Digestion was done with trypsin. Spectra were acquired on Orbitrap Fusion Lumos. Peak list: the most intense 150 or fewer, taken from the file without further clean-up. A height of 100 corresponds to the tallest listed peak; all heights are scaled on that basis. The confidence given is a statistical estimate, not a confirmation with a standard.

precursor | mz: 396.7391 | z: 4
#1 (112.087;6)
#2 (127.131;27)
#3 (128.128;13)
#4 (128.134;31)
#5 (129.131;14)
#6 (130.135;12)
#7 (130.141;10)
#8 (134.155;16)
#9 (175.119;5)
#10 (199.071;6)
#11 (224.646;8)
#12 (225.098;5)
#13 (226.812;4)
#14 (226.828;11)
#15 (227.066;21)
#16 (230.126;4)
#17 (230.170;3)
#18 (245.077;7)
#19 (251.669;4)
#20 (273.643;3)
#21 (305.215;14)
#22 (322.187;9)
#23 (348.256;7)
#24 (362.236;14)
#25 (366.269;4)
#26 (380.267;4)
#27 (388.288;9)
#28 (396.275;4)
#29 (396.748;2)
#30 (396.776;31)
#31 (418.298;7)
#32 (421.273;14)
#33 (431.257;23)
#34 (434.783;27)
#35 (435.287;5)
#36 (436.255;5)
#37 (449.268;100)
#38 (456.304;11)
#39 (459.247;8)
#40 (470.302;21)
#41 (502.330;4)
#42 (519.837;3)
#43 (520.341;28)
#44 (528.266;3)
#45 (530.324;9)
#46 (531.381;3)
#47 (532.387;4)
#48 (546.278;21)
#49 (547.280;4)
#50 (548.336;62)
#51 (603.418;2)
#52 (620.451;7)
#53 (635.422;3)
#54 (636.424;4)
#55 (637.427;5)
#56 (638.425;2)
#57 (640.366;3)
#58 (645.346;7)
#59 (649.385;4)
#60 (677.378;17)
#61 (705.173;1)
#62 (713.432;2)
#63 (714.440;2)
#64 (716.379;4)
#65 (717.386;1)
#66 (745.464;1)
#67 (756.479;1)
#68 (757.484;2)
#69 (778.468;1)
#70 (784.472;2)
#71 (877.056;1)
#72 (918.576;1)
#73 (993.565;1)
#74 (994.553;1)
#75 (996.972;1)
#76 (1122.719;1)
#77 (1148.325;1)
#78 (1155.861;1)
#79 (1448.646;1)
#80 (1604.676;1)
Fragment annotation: Imm-R-17 (112.087) | reporter (127.131) | reporter (128.128) | reporter (128.134) | reporter (129.131) | reporter (130.135) | reporter (130.141) | reporter (134.155) | y1 (175.119) | y3^2 (230.126) | y4^2 (273.643) | cleaved tag (305.215) | y2 (322.187) | b2^2 (434.783) | b2^2 13C (435.287) | b1 (436.255) | y3 (459.247) | b3^2 (470.302) | b4^2 (519.837) | y4-18 (528.266) | y4 (546.278) | y4 13C (547.280) | K[TMTpro]AV internal (603.418) | y5 (645.346) | y6 (716.379) | y6 13C (717.386)
Shortlist:
  [TMTpro]-MK[TMTpro]AVSHFR (99%)
Formula: C59[13C]14H120N16[15N]4O16S
Matched intensity: 37%